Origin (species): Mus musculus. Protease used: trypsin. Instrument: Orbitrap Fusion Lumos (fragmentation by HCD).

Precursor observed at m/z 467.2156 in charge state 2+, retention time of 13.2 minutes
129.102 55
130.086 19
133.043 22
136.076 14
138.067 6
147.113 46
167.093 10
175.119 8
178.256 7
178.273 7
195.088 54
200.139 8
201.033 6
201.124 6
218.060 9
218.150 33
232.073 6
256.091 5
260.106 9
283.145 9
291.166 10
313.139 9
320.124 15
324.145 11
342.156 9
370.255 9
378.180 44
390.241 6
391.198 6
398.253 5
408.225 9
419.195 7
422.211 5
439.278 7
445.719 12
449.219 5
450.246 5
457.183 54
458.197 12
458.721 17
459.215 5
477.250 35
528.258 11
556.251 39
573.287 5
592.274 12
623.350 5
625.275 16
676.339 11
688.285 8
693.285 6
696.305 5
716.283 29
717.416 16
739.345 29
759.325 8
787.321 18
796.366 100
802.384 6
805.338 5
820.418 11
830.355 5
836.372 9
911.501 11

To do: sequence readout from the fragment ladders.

The precursor, m/z 467.2156 with charge state 2+, has neutral mass 932.417 Da.

The y ions, taken from the C-terminus, build up from water plus a proton (19.018):
y1 147.113: +128.095 = K
y2 218.150: +71.037 = A
y3 378.180: +160.030 = C(+57.02)
y4 477.250: +99.070 = V
y5 592.274: +115.024 = D
y6 739.345: +147.071 = F
y7 796.366: +57.021 = G
Last y -> MH+ (whole peptide): 137.06 = H

Reading from the N-terminal end, the b series starts at a proton (1.007):
b2 195.088: +194.081 = possibly G + H
b3 342.156: +147.068 = F
b4 457.183: +115.027 = D
b5 556.251: +99.068 = V
b6 716.283: +160.032 = C(+57.02)
b7 787.321: +71.038 = A
Remainder from the last b ion to MH+ minus water: 128.09 = K

The sequence assigned to this spectrum is HGFDVC[+57.0215]AK, and its computed mass is 932.417 Da.

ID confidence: confident
Identified fragments:
* 129.102 = y1-H2O
* 130.086 = y1-NH3
* 133.043 = immonium C(cam)
* 147.113 = y1
* 167.093 = a2
* 195.088 = b2
* 200.139 = y2-H2O
* 201.124 = y2-NH3
* 218.150 = y2
* 232.073 = int. C[+57.0215]A
* 260.106 = int. VC[+57.0215]
* 320.124 = int. GFD
* 324.145 = b3-H2O
* 342.156 = b3
* 378.180 = y3
* 419.195 = int. GFDV
* 457.183 = b4
* 477.250 = y4
* 528.258 = a5
* 556.251 = b5
* 592.274 = y5
* 688.285 = a6
* 716.283 = b6
* 739.345 = y6
* 759.325 = a7
* 787.321 = b7
* 796.366 = y7